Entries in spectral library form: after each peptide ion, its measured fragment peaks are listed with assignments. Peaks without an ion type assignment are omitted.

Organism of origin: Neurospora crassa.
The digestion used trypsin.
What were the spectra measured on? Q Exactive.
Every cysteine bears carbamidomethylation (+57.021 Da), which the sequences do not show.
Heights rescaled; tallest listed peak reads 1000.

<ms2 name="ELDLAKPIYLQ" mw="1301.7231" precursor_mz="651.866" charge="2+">
<msms>
<Peak moz="101.072" int="83" ann="imm Q"/>
<Peak moz="102.056" int="85" ann="a1+"/>
<Peak moz="129.066" int="31" ann="y1-H2O+"/>
<Peak moz="130.050" int="726" ann="y1-NH3+"/>
<Peak moz="136.076" int="365" ann="imm Y"/>
<Peak moz="147.077" int="1000" ann="y1+"/>
<Peak moz="183.150" int="174" ann="PI-CO internal"/>
<Peak moz="200.140" int="124" ann="AK internal"/>
<Peak moz="201.124" int="110" ann="LD-CO internal"/>
<Peak moz="211.145" int="323" ann="PI internal"/>
<Peak moz="215.140" int="609" ann="a2+"/>
<Peak moz="225.124" int="228" ann="b2-H2O+"/>
<Peak moz="229.119" int="98" ann="LD internal"/>
<Peak moz="243.134" int="100" ann="b2+"/>
<Peak moz="249.160" int="116" ann="IY-CO internal"/>
<Peak moz="260.161" int="211" ann="y2+"/>
<Peak moz="277.155" int="35" ann="IY internal"/>
<Peak moz="300.156" int="28" ann="DLA internal"/>
<Peak moz="339.240" int="121" ann="KPI internal"/>
<Peak moz="340.151" int="234" ann="b3-H2O+"/>
<Peak moz="342.203" int="33" ann="LDL internal"/>
<Peak moz="358.161" int="168" ann="b3+"/>
<Peak moz="374.208" int="473" ann="PIY internal"/>
<Peak moz="423.225" int="89" ann="y3+"/>
<Peak moz="453.235" int="107" ann="b4-H2O+"/>
<Peak moz="487.294" int="148" ann="PIYL internal"/>
<Peak moz="502.302" int="154" ann="KPIY internal"/>
<Peak moz="524.277" int="31" ann="b5-H2O+"/>
<Peak moz="542.282" int="26" ann="b5+"/>
<Peak moz="633.363" int="137" ann="y5+"/>
<Peak moz="761.454" int="81" ann="y6+"/>
<Peak moz="832.492" int="28" ann="y7+"/>
<Peak moz="862.509" int="24" ann="b8-H2O+"/>
</msms>
</ms2>
ID confidence: confident